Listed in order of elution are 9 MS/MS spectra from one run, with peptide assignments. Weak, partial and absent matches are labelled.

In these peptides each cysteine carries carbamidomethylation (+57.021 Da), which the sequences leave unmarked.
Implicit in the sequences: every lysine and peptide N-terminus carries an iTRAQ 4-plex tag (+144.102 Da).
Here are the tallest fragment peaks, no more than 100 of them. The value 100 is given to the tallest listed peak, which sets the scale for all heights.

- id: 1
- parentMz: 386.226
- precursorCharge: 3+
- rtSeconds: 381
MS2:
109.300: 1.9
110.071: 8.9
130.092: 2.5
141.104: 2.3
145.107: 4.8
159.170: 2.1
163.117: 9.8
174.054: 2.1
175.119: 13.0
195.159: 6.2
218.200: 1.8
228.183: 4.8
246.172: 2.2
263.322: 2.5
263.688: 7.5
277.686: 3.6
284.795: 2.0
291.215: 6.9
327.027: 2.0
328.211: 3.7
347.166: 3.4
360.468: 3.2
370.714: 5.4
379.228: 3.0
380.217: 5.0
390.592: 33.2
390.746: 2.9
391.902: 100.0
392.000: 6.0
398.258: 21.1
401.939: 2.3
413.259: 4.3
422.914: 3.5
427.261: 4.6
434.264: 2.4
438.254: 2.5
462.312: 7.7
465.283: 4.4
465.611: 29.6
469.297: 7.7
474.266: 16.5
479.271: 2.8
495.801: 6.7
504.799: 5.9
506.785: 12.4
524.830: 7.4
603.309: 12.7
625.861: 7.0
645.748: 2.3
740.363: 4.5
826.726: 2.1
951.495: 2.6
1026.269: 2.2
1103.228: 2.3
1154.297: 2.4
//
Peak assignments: 175.119 = y1+; 474.266 = y4+; 603.309 = y5+; 740.363 = y6+; 277.686 = b2++; 370.714 = b4++; 427.261 = b5++; 110.071 = imm(H)
Peptide: KHEGLER (fairly high)
Modifications: only the fixed ones; Molecular formula: C44[13C]6H85N15[15N]2O14; Backbone bonds with an ion: 6 of 6; From protein: Spectrin alpha chain, non-erythrocytic 1 (SPTAN1, Q13813); Organism: Homo sapiens

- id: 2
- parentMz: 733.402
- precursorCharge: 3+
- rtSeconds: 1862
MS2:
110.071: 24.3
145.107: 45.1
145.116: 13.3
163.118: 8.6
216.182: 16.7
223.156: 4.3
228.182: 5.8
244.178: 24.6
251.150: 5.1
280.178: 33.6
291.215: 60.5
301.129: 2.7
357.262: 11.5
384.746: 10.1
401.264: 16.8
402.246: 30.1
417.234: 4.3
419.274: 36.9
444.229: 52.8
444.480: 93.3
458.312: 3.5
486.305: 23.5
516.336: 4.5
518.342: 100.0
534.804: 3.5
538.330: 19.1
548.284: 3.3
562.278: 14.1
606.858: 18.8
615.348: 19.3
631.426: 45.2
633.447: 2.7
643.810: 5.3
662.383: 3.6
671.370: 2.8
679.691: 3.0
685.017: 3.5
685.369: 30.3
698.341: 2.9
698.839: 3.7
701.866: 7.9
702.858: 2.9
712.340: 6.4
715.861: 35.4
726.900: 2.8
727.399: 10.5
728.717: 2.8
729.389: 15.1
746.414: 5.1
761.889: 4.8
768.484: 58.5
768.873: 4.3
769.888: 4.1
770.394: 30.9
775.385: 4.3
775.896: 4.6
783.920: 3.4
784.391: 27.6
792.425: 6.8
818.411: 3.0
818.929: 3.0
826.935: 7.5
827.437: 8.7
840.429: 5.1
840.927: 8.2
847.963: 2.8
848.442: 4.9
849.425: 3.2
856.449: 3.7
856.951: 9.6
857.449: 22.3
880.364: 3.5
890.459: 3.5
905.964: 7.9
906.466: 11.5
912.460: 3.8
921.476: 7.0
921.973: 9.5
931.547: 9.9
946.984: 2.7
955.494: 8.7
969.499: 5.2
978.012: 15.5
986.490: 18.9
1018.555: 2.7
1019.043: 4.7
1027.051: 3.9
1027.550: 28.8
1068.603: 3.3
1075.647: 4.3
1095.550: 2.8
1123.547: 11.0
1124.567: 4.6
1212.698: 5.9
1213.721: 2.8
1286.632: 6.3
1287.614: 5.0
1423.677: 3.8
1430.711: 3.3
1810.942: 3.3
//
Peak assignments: 291.215 = y1+; 419.274 = y3+; 518.342 = y4+; 631.426 = y5+; 417.234 = b5++; 1095.550 = b7+; 548.284 = b7++; 784.391 = b11++; 840.927 = b12++; 890.459 = b13++; 401.264 = y3-H2O+; 402.246 = y3-NH3+; 775.385 = b11-H2O++; 727.399 = p-H2O+++
Peptide: SKEEAFDAICQLVAGK (low)

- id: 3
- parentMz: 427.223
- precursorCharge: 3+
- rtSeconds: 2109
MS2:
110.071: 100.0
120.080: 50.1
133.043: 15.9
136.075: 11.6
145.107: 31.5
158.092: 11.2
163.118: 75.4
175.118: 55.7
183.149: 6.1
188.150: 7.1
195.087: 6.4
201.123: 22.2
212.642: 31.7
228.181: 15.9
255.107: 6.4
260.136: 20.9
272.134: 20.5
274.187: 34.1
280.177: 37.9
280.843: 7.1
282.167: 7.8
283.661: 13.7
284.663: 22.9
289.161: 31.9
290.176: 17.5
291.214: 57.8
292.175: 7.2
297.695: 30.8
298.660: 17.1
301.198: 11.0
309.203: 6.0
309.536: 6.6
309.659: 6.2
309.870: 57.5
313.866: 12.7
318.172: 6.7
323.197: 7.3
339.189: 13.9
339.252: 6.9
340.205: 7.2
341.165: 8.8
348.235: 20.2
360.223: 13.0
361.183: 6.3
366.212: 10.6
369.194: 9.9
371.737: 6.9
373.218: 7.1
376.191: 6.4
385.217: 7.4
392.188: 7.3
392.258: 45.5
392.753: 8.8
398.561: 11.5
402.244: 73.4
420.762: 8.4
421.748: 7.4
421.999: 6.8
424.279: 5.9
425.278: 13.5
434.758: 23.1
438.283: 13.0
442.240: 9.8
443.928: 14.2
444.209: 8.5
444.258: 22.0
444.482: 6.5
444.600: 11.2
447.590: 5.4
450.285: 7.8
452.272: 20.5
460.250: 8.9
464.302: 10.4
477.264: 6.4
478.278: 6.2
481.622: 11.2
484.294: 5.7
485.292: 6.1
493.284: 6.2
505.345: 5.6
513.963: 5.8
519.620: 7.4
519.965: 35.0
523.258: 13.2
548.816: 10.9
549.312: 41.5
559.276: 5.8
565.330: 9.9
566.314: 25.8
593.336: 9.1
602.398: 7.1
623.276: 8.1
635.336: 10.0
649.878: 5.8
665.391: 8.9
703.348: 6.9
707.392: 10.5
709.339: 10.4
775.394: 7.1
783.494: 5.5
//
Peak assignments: no ion series assigned
Peptide: none found

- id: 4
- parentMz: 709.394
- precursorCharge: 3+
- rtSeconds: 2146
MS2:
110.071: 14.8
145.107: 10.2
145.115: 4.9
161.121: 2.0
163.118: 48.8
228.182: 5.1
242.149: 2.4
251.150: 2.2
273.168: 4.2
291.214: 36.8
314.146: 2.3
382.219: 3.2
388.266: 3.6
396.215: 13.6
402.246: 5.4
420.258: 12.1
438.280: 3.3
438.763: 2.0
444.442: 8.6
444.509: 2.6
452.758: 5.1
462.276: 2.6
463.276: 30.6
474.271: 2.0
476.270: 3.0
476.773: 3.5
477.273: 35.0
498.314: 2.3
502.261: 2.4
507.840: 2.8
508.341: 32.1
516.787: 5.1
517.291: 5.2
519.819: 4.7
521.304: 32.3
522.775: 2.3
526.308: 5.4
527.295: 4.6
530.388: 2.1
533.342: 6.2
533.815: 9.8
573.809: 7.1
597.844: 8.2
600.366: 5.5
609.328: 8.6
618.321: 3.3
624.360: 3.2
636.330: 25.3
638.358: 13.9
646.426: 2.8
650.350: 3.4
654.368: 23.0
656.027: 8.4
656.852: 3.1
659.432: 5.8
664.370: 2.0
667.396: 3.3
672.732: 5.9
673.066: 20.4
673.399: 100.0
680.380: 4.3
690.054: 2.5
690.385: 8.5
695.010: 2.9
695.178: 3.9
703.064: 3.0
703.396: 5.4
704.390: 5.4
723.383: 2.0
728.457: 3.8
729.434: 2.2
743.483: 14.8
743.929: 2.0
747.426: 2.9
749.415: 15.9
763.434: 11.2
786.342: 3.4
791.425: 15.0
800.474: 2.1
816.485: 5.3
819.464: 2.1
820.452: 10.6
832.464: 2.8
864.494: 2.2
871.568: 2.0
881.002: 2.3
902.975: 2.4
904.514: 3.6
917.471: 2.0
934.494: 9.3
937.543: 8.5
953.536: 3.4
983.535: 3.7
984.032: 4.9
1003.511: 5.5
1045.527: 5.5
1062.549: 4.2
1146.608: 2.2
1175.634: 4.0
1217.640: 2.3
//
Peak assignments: 291.214 = y1+; 420.258 = y2+; 533.342 = y3+; 791.425 = y5+; 396.215 = y5++; 904.514 = y6+; 452.758 = y6++; 516.787 = y7++; 402.246 = y2-H2O+; 521.304 = b3-H2O+; 110.071 = imm(H); 517.291 = y7++ 13C
Peptide: HRTVFTAHQLEELEK (very low)

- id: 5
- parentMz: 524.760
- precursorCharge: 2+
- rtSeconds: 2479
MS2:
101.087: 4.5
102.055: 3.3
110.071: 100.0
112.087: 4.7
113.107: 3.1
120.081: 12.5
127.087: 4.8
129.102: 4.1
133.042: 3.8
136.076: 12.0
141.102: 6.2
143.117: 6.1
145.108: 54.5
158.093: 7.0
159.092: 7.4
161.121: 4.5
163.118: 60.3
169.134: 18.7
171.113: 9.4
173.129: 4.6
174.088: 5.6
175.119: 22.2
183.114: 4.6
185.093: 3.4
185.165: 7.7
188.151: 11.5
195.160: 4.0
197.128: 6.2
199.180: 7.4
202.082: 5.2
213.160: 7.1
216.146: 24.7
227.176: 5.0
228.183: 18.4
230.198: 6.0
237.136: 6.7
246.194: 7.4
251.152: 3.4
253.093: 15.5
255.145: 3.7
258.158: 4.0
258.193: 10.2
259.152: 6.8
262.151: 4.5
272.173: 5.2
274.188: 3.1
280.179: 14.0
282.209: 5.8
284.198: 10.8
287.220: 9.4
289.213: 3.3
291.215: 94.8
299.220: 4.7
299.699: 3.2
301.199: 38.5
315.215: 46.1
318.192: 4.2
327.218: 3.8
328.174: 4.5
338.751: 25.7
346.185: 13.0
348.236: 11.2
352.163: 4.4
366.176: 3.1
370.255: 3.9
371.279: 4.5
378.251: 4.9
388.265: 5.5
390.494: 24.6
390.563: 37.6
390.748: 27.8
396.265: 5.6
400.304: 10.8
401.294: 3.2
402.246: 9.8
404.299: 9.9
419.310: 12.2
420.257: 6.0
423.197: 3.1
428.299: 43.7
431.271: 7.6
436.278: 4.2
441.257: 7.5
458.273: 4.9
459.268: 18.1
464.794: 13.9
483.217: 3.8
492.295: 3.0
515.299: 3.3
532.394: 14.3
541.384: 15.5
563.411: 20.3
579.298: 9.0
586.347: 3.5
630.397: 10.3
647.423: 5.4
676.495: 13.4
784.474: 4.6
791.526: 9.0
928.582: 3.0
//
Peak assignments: no ion series assigned
Peptide: unidentified
Several fragments fit a peptide of similar m/z: AVILVHDIKK/3 at m/z 523.35, with 291.215 = y1+; 315.215 = b2+; 428.299 = b3+; 541.384 = b4+; 563.411 = y2+; 676.495 = y3+; 791.526 = y4+; 928.582 = y5+

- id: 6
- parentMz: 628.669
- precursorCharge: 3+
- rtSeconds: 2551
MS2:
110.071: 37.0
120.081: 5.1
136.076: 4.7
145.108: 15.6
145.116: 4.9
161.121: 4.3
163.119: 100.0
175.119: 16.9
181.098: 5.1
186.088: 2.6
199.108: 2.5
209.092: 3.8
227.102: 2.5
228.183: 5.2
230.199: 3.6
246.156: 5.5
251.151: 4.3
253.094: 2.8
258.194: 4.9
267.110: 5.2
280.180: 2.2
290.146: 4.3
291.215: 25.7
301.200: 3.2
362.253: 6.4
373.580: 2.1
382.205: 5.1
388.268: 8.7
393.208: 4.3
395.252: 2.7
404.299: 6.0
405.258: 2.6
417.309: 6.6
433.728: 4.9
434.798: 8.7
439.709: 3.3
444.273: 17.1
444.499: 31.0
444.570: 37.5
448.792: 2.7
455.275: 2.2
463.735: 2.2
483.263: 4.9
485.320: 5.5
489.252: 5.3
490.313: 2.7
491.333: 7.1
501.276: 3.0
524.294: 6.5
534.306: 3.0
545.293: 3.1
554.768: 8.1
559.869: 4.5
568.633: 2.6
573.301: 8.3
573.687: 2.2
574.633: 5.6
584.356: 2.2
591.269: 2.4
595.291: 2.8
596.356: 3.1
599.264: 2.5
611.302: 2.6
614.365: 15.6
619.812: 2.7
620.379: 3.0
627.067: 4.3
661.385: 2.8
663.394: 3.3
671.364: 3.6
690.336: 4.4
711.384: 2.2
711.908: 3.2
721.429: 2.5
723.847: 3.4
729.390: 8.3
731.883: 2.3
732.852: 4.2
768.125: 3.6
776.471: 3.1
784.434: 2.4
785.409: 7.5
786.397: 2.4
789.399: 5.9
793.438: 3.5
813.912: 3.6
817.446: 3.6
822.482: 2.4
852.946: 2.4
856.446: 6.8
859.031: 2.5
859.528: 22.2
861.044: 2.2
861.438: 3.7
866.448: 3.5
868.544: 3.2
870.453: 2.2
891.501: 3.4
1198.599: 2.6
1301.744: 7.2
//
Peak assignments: no ion series assigned
Peptide: none found

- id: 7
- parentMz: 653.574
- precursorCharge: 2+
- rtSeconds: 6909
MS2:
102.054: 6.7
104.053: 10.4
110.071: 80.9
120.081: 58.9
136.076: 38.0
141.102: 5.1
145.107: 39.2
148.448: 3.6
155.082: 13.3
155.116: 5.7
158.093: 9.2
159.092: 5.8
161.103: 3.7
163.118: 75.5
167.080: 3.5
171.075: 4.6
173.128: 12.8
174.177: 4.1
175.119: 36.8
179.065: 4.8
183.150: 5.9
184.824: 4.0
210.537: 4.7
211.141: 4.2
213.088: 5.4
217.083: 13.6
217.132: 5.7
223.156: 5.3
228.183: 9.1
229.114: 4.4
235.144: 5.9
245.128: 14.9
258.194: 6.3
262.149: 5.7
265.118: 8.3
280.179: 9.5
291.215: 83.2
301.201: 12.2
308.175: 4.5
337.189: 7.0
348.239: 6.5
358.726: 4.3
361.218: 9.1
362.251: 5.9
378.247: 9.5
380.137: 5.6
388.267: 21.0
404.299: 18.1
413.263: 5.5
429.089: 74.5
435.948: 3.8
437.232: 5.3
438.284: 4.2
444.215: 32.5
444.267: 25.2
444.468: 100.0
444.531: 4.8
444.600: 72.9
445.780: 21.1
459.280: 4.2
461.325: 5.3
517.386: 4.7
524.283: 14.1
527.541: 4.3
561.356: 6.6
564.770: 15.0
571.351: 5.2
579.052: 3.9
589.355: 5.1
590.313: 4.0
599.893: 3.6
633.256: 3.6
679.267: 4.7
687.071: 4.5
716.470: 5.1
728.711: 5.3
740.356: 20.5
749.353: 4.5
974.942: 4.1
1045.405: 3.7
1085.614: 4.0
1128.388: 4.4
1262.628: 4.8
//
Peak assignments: no ion series assigned
Peptide: none found

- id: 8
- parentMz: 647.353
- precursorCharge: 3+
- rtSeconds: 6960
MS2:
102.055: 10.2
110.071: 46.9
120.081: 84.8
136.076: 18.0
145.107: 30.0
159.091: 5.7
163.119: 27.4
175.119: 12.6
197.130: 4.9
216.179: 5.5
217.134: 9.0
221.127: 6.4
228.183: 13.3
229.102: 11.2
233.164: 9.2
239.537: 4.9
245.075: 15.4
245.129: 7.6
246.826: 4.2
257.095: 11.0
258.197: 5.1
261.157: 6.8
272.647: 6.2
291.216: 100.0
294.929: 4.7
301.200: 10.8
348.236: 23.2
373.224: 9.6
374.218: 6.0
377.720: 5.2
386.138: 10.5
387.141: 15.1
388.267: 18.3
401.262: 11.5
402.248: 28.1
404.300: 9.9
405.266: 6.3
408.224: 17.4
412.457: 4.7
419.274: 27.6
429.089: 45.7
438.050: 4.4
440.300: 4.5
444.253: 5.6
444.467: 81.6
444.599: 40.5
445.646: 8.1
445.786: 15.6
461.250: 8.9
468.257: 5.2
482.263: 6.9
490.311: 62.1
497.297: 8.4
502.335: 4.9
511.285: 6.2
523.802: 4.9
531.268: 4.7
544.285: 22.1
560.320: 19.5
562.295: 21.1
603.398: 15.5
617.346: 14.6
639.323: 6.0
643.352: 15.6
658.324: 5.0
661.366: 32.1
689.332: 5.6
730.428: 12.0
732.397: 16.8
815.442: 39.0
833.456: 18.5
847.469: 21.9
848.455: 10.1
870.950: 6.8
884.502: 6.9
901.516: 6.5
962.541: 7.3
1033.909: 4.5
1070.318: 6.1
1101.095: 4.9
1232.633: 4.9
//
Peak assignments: 291.216 = y1+; 419.274 = y2+; 490.311 = y3+; 603.398 = y4+; 847.469 = y6+; 461.250 = b3+; 562.295 = b4+; 661.366 = b5+; 732.397 = b6+; 833.456 = b7+; 401.262 = y2-H2O+; 402.248 = y2-NH3+; 544.285 = b4-H2O+; 643.352 = b5-H2O+; 815.442 = b7-H2O+; 102.055 = imm(E); 120.081 = imm(F)
Peptide: TSQTVATFLDELAQK (high)
Modifications: only the fixed ones; Molecular formula: C80[13C]6H142N20[15N]2O28; Backbone bonds with an ion: 10 of 14; From protein: Thimet oligopeptidase (THOP1, P52888); Organism: Homo sapiens

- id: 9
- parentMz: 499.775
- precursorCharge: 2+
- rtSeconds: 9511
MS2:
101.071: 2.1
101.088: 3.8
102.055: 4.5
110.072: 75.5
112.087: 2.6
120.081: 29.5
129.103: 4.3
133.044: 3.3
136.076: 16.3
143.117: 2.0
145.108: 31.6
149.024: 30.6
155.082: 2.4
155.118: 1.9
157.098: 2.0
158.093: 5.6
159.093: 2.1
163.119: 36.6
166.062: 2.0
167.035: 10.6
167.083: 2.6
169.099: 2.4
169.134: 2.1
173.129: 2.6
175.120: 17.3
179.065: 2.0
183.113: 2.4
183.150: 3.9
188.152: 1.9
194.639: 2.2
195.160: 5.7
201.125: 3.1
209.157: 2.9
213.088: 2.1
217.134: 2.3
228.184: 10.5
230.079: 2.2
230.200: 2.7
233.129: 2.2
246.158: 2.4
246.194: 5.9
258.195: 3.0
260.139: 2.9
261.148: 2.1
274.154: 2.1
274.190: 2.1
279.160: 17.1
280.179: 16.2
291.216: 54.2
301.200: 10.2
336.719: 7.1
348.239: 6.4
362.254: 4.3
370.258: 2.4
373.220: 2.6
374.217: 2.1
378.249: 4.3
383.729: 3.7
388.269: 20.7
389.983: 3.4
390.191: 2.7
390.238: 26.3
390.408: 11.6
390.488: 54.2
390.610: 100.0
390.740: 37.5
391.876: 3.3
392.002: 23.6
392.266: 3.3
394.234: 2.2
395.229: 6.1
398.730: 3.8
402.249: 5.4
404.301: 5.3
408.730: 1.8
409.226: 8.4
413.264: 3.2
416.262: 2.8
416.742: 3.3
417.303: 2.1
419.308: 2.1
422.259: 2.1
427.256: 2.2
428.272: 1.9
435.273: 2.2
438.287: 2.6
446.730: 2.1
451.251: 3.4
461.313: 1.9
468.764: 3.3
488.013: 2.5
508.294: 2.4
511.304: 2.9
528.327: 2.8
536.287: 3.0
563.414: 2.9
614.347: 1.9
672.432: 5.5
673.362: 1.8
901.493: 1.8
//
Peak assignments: no ion series assigned
Peptide: unidentified

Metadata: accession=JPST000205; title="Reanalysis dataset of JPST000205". In terms of species, the sample is from Homo sapiens. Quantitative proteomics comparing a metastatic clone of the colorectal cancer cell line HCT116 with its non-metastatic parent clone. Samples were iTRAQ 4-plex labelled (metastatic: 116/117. iTRAQ 4-plex labelled peptides from HCT116 clones, SCX fractionation, reversed-phase LC-MS/MS on LTQ Orbitrap Velos with HCD (and CID) fragmentation. The sample: strain: HCT116; material: cells; health: colorectal cancer; itraq mix: metastatic clone (116, 117) vs non-metastatic parent clone (114, 115). Proteins were subjected to digestion with trypsin. Spectra from LTQ Orbitrap Velos.